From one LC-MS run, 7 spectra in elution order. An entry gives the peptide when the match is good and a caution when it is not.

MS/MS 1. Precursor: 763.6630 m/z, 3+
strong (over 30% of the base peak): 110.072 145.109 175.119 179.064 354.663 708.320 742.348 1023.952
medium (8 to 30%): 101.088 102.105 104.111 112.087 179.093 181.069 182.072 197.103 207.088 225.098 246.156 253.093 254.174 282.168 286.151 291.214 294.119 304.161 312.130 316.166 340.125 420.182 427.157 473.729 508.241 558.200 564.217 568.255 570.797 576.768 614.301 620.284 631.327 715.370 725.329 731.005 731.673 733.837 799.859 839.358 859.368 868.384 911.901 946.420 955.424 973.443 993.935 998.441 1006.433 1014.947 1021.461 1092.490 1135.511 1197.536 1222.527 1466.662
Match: (itraq4)-HSSHDMLSHS(ph)WEGNRER
Probability correct: 95%
Intensity explained: 59%
Peak assignments: 175.12: y1 | 304.16: y2 | 631.33: y5 | 316.17: y5++ | 473.73: y7++ | 282.17: b1 | 708.32: b5 | 354.66: b5++ | 839.36: b6 | 420.18: b6++ | 286.15: y2-H2O | 614.30: y5-NH3 | 508.24: y8-H3PO4++ | 576.77: y9-H3PO4++ | 620.28: y10-H3PO4++ | 799.86: y13-H3PO4++ | 868.38: y14-H3PO4++ | 911.90: y15-H3PO4++ | 955.42: y16-H3PO4++ | 1021.46: b8-H2O | 254.17: a1 | 731.01: precursor-H3PO4+++ | 197.10: SH-CO internal | 207.09: SH-H2O internal | 225.10: SH internal | 253.09: HD internal | 294.12: SSH-H2O internal | 312.13: SSH internal | 340.13: SHD internal | 427.16: SSHD internal | 110.07: immonium H | 112.09: immonium R-NH3 | 145.11: whole tag

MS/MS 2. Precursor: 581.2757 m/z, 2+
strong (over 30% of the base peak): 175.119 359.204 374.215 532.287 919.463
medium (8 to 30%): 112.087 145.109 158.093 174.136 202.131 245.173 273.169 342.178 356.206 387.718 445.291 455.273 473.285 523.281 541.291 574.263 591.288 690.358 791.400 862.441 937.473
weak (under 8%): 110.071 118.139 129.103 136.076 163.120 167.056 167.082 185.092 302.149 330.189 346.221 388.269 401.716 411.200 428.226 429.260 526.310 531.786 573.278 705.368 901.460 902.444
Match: (itraq4)-GATVYS(ph)PSR
Probability correct: 99%
Intensity explained: 72%
Peak assignments: 175.12: y1 | 359.20: y3 | 202.13: b1 | 273.17: b2 | 374.22: b3 | 473.29: b4 | 158.09: y1-NH3 | 342.18: y3-NH3 | 428.23: y4-H3PO4 | 591.29: y5-H3PO4 | 690.36: y6-H3PO4 | 791.40: y7-H3PO4 | 862.44: y8-H3PO4 | 356.21: b3-H2O | 455.27: b4-H2O | 705.37: b6-H3PO4 | 174.14: a1 | 245.17: a2 | 346.22: a3 | 445.29: a4 | 532.29: precursor-H3PO4++ | 167.08: PS-H2O internal | 185.09: PS internal | 112.09: immonium R-NH3 | 136.08: immonium Y | 145.11: whole tag

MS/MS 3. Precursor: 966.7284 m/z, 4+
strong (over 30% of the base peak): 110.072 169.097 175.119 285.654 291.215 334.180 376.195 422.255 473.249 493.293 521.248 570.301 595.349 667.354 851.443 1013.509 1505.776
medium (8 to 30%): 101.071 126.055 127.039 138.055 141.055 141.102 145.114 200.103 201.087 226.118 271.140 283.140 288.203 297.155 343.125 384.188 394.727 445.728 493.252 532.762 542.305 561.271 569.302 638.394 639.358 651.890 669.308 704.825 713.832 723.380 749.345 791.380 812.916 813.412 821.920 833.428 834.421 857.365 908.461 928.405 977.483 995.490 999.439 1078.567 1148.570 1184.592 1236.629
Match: (itraq4)-SSGPPPPSGSSGSEAAAGAAAPASQHPATGTGAVQTEAMK(itraq4)
Probability correct: 90%
Intensity explained: 62%
Peak assignments: 291.22: y1 | 422.26: y2 | 493.29: y3 | 723.38: y5 | 1078.57: y9 | 1236.63: y11 | 1505.78: y14 | 821.92: y15++ | 1013.51: y19++ | 1148.57: y23++ | 813.41: y25+++ | 376.20: b3 | 473.25: b4 | 570.30: b5 | 667.35: b6 | 851.44: b8 | 908.46: b9 | 995.49: b10 | 834.42: y6-NH3 | 812.92: y15-H2O++ | 833.43: b8-H2O | 977.48: b10-H2O | 542.31: a5 | 639.36: a6 | 141.10: AP-CO internal | 169.10: AP internal | 200.10: AAG internal | 201.09: EA internal | 271.14: AAAG internal | 384.19: PASQ internal | 521.25: PASQH internal | 101.07: immonium Q | 110.07: immonium H

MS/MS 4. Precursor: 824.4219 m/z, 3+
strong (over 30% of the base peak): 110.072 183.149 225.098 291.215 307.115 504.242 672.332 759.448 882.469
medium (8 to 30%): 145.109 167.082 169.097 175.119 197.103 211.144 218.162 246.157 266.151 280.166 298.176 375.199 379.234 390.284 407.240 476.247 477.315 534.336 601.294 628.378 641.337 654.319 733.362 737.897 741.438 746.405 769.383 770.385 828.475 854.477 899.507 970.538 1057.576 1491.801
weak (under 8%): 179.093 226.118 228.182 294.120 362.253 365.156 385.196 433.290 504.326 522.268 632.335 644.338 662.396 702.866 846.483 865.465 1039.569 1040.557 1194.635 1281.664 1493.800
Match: (itraq4)-TEEPAPIPISHSAAS(ph)PQGSVK(itraq4)
Probability correct: 99%
Intensity explained: 84%
Peak assignments: 291.22: y1 | 390.28: y2 | 477.32: y3 | 534.34: y4 | 662.40: y5 | 759.45: y6 | 246.16: b1 | 375.20: b2 | 504.24: b3 | 601.29: b4 | 672.33: b5 | 769.38: b6 | 882.47: b7 | 741.44: y6-H2O | 828.48: y7-H3PO4 | 899.51: y8-H3PO4 | 970.54: y9-H3PO4 | 1057.58: y10-H3PO4 | 1194.64: y11-H3PO4 | 1281.66: y12-H3PO4 | 641.34: y12-H3PO4++ | 1491.80: y14-H3PO4 | 746.41: y14-H3PO4++ | 654.32: b5-H2O | 218.16: a1 | 476.25: a3 | 644.34: a5 | 854.48: a7 | 169.10: PA internal | 183.15: PI-CO internal | 197.10: SH-CO internal | 211.14: PI internal | 225.10: SH internal | 226.12: PQ internal | 266.15: PAP internal | 280.17: PIS-H2O internal | 298.18: PIS internal | 379.23: PAPI internal | 522.27: PISHS internal | 110.07: immonium H | 145.11: whole tag

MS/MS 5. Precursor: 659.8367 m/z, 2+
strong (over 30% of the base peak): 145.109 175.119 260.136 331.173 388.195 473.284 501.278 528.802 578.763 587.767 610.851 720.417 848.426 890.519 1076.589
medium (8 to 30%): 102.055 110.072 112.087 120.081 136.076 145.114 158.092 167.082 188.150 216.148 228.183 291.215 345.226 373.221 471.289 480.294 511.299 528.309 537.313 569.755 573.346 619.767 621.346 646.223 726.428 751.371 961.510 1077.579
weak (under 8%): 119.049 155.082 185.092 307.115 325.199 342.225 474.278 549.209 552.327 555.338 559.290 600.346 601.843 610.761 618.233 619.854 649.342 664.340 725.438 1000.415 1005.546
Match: (itraq4)-ADGIVS(ph)K(itraq4)NF
Probability correct: 99%
Intensity explained: 34%
Peak assignments: 552.33: y3 | 216.15: b1 | 331.17: b2 | 388.20: b3 | 501.28: b4 | 600.35: b5 | 621.35: y4-H3PO4 | 720.42: y5-H3PO4 | 890.52: y7-H3PO4 | 1005.55: y8-H3PO4 | 471.29: b7-H3PO4++ | 528.31: b8-H3PO4++ | 188.15: a1 | 473.28: a4 | 610.85: precursor-H3PO4++ | 120.08: immonium F | 145.11: whole tag

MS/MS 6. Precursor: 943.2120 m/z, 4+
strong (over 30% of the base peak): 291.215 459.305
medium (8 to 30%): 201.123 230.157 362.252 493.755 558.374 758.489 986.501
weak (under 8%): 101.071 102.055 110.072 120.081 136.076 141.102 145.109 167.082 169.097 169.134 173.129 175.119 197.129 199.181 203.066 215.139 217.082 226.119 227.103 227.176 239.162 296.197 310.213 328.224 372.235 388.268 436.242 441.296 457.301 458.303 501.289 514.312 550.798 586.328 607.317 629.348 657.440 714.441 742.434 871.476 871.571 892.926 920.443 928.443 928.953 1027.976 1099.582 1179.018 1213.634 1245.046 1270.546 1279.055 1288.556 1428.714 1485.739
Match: (itraq4)-RAEQIEDINNTGTES(ph)ASEEGDDSLLITVVPAK(itraq4)
Probability correct: 50%
Runners-up: (itraq4)-RAEQIEDINNTGT(ph)ESASEEGDDSLLITVVPAK(itraq4), probability 40%
Peak assignments, assuming the first: 291.22: y1 | 362.25: y2 | 459.31: y3 | 230.16: y3++ | 558.37: y4 | 657.44: y5 | 758.49: y6 | 871.57: y7 | 501.29: b3 | 629.35: b4 | 742.43: b5 | 871.48: b6 | 436.24: b6++ | 986.50: b7 | 493.76: b7++ | 1099.58: b8 | 1213.63: b9 | 607.32: b9++ | 1428.71: b11 | 1485.74: b12 | 441.30: y3-H2O | 892.93: b15-H3PO4++ | 928.44: b16-H3PO4++ | 714.44: a5 | 141.10: PA-CO internal | 169.10: PA internal | 169.13: VP-CO internal | 173.13: SL-CO internal | 197.13: VP internal | 199.18: LL-CO internal | 201.12: SL internal | 203.07: DS internal | 215.14: IT internal | 217.08: SE internal | 227.18: LL internal | 296.20: VVP internal | 310.21: LIT-H2O internal | 328.22: LIT internal | 101.07: immonium Q | 102.06: immonium E | 145.11: whole tag | 928.95: b16-H3PO4++ 13C

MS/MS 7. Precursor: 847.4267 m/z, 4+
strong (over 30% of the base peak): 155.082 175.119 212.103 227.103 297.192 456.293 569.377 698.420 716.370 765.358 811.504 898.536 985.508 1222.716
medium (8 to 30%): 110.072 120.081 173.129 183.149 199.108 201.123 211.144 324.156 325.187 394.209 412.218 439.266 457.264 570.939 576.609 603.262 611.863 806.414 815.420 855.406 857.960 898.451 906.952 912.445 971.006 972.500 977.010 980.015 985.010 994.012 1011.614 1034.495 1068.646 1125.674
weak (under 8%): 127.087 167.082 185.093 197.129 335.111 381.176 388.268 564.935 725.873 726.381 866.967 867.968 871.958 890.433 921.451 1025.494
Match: (itraq4)-RSS(ph)GGGAATTPRHS(ph)PTLPEPGGLSLELPLAR
Probability correct: 30%
Runners-up: (itraq4)-RS(ph)SGGGAATTPRHS(ph)PTLPEPGGLSLELPLAR, probability 25%; (itraq4)-RSSGGGAATT(ph)PRHS(ph)PTLPEPGGLSLELPLAR, probability 15%; something else, probability 30%
Peak assignments, assuming the first: 175.12: y1 | 456.29: y4 | 569.38: y5 | 698.42: y6 | 811.50: y7 | 898.54: y8 | 1011.61: y9 | 1068.65: y10 | 1125.67: y11 | 1222.72: y12 | 611.86: y12++ | 439.27: y4-NH3 | 457.26: b3-H3PO4 | 972.50: b10-H3PO4 | 765.36: b14-H3PO4++ | 127.09: PG-CO internal | 155.08: PG internal | 173.13: LS-CO internal | 183.15: LP-CO internal | 199.11: TP internal | 201.12: LS internal | 211.14: LP internal | 212.10: PGG internal | 227.10: PE internal | 324.16: PEP internal | 325.19: PGGL internal | 381.18: PEPG internal | 412.22: PGGLS internal | 110.07: immonium H

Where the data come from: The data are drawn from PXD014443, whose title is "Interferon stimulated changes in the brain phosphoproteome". The sample was obtained from Mus musculus. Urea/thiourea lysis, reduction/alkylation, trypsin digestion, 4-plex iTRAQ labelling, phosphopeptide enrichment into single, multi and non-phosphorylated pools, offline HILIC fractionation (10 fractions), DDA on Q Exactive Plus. The sample: material: primary astrocytes; extract: singly phosphorylated peptides; fraction: 2. Peptides were generated by digestion with trypsin.